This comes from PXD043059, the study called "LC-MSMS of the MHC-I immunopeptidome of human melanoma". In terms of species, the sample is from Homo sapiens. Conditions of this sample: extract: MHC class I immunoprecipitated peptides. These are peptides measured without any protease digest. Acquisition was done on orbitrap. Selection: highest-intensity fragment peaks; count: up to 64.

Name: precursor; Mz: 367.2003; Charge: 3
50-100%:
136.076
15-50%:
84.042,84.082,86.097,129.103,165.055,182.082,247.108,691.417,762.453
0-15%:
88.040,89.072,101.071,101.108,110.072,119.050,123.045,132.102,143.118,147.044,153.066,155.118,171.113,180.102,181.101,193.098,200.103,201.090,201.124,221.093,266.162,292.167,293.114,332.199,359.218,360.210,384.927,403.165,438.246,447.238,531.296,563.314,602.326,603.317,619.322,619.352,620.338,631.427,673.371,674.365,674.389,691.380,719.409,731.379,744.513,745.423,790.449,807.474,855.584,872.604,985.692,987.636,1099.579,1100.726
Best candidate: KYKEAVAQY (confidence 0.99)
Calculated monoisotopic mass: 1098.5710 Da
Mass error: +7.4 ppm
Intensity explained: 46%
Protein match: Superkiller complex protein 3 (SKIC3, Q6PGP7)
Residues: 647-655
Taxon: Homo sapiens
Ion assignments: Y immonium at 136.076, K-NH3 immonium at 84.082, y(1) at 182.082, a(7) at 762.453, a(6) at 691.417, precursor at 1099.579, b(5) at 620.338, Q immonium at 101.071, b(7) at 790.449, y(2)-NH3 at 293.114, b(6) at 719.409, b(5)-H2O at 602.326, b(2) at 292.167, b(5)-NH3 at 603.317, b(6)^2+ at 360.210, b(4)-H2O at 531.296, a(1) at 101.108